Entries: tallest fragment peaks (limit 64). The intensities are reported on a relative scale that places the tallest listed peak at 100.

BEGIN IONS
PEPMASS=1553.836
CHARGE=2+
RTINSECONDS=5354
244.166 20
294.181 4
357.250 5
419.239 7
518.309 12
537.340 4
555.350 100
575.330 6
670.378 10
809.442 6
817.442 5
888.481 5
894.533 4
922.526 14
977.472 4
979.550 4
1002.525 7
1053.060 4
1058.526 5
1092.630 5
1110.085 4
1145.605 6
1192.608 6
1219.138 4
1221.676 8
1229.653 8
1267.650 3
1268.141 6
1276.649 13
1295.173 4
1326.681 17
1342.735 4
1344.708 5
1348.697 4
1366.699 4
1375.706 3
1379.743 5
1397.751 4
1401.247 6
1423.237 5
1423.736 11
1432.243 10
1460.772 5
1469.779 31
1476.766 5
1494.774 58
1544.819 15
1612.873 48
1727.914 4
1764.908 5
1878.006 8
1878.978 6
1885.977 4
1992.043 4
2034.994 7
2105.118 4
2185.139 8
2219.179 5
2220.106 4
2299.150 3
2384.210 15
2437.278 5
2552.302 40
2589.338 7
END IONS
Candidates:
  APHLVGPHLGLETGN[Deamidated]GGGVINLNAFDPTLPK (almost certain, 99%)
Molecular formula: C140H220N38O42; Explained intensity: 88%; Cleavages seen: 22 of 30; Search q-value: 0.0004; Measured neutral mass: 3105.657 Da; Order taken from the database: A1-P2, P7-H8, T13-G14, G16-V19, P27-T28, P30-K31
Fragment assignments: y5 (555.350); b15 (1494.774); y16 (1612.873); b26 (2552.302); y29++ (1469.779); y2 (244.166); p-H2O++ (1544.819); b9 (922.526); b26++ (1276.649); b5 (518.309); b29-NH3++ (1423.736); y6 (670.378); b29++ (1432.243); b12 (1221.676); y11 (1229.653); b20 (1878.006); y22 (2185.139); y9 (1002.525); b4 (419.239); y26 (2589.338); b26-NH3++ (1268.141); b6 (575.330); b8 (809.442); y28++ (1401.247); b24++ (1145.605); y3 (357.250); b14 (1379.743); b25 (2437.278); y8 (888.481); b15-H2O (1476.766); y7 (817.442); b11 (1092.630); b29-H2O++ (1423.237); b19 (1764.908); y29-H2O++ (1460.772); y27++ (1344.708); b23 (2219.179); b22 (2105.118); y5-H2O (537.340); b21 (1992.043); b25++ (1219.138); y17 (1727.914); y19 (1885.977); b22++ (1053.060); b23++ (1110.085); a9 (894.533); y12 (1342.735); y26++ (1295.173); b10 (979.550); b28-H2O++ (1366.699); b26-H2O++ (1267.650); b28++ (1375.706)

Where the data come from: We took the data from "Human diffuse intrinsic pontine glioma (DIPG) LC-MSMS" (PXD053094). organism=Homo sapiens. Sample conditions: material: anti-Flag immunoprecipitate from whole-cell lysate; extract: Flag affinity pull-down, SDS-PAGE gel bands. Proteolysis was carried out with trypsin. Instrument: Q Exactive HF (fragmentation by HCD).